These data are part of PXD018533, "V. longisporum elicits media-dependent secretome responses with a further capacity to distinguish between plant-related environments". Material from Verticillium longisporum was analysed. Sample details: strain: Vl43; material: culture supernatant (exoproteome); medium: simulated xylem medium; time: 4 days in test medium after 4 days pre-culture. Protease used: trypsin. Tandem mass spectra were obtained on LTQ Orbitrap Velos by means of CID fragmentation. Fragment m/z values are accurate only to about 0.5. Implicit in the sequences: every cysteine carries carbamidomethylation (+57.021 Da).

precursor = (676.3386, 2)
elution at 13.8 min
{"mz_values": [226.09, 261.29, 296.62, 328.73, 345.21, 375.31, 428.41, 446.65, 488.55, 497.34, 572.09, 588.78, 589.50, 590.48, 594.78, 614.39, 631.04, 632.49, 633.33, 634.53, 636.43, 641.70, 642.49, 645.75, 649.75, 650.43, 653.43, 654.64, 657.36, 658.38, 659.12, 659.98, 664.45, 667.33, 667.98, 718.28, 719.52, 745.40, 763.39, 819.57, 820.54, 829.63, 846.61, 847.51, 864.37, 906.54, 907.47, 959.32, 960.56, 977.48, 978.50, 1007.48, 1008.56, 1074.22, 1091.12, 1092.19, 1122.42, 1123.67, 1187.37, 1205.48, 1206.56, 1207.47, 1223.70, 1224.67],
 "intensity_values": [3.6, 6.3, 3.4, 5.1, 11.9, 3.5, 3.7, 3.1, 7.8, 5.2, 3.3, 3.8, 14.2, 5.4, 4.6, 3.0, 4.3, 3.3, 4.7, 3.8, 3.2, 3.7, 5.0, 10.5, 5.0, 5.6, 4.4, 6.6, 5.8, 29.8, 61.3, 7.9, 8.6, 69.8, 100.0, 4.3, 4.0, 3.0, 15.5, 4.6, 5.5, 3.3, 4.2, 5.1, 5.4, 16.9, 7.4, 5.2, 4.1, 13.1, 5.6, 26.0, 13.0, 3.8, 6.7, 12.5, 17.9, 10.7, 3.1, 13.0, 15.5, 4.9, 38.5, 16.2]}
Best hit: KTDTSTETLNNK (almost certain)
Modified residues: none
Calculated mass: 1350.6627 Da
Matched intensity: 47%
Cleavages seen: 11 of 11
Residues the ladder does not order: none
Peak assignments: 261.29 [y2], 375.31 [y3], 589.50 [y5], 718.28 [y6], 819.57 [y7], 906.54 [y8], 1007.48 [y9], 1122.42 [y10], 1223.70 [y11], 345.21 [b3], 763.39 [b7], 864.37 [b8], 977.48 [b9], 1205.48 [b11], 1206.56 [y11-NH3], 428.41 [b4-H2O], 745.40 [b7-H2O], 847.51 [b8-NH3], 667.33 [parent-H2O(2+)], 590.48 [y5+i], 907.47 [y8+i], 978.50 [b9+i], 1008.56 [y9+i], 1207.47 [y11-NH3+i], 1224.67 [y11+i]